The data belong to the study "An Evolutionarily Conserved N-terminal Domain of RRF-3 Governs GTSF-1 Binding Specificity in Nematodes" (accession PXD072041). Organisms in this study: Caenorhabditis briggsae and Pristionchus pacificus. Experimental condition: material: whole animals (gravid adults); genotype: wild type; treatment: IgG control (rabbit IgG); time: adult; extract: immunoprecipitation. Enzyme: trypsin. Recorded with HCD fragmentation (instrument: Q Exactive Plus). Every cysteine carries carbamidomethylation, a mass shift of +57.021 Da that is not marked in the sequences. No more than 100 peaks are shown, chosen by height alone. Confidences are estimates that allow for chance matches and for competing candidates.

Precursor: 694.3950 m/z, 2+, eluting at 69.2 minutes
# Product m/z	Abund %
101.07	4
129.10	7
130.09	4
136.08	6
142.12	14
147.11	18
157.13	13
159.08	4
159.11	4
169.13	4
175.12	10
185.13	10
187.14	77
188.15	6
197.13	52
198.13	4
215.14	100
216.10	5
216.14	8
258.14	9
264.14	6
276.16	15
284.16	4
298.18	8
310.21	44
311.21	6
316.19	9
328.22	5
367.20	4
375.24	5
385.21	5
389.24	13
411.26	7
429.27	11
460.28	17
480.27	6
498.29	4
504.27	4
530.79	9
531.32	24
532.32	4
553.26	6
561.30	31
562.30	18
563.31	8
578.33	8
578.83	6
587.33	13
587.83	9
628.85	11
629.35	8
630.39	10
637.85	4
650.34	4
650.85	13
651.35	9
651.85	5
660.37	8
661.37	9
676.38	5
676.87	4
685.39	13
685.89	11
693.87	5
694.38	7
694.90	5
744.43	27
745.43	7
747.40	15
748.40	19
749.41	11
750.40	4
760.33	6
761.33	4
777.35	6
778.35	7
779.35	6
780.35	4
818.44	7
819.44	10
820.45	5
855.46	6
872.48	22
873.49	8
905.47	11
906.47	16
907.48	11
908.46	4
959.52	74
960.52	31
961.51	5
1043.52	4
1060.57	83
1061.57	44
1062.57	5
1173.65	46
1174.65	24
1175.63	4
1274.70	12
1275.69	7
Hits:
1) ITLTSQNVAALEK: very strong, 99%
Chemical formula: C60H106N16O21
Calculated mass: 1386.7718 Da
Error: +2.6 ppm
Intensity explained: 72%
Backbone bonds with an ion: 12 of 12
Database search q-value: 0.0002
Annotated peaks:
imm(Q) 101.07
y(1)-H2O 129.10
y(1)-NH3 130.09
y(1) 147.11
internal-AL-CO 157.13
internal-AL 185.13
a(2) 187.14
a(2)+i 188.15
b(2)-H2O 197.13
b(2)-H2O+i 198.13
b(2) 215.14
internal-SQ 216.10
b(2)+i 216.14
y(2)-H2O 258.14
y(2) 276.16
internal-TLT-H2O 298.18
b(3)-H2O 310.21
b(3)-H2O+i 311.21
internal-TLT 316.19
b(3) 328.22
internal-AALE 385.21
y(3) 389.24
b(4)-H2O 411.26
b(4) 429.27
y(4) 460.28
b(5)-H2O 498.29
y(10)²⁺ 530.79
y(5) 531.32
y(5)+i 532.32
y(11)²⁺ 587.33
y(11)²⁺+i 587.83
y(12)-H2O²⁺ 628.85
y(12)-H2O²⁺+i 629.35
y(6) 630.39
y(12)²⁺ 637.85
parent-H2O²⁺ 685.39
parent-H2O²⁺+i 685.89
y(7) 744.43
y(7)+i 745.43
y(8)-NH3 855.46
y(8) 872.48
y(8)+i 873.49
y(9) 959.52
y(9)+i 960.52
y(10) 1060.57
y(10)+i 1061.57
y(10)+2i 1062.57
y(11) 1173.65
y(11)+i 1174.65
y(12) 1274.70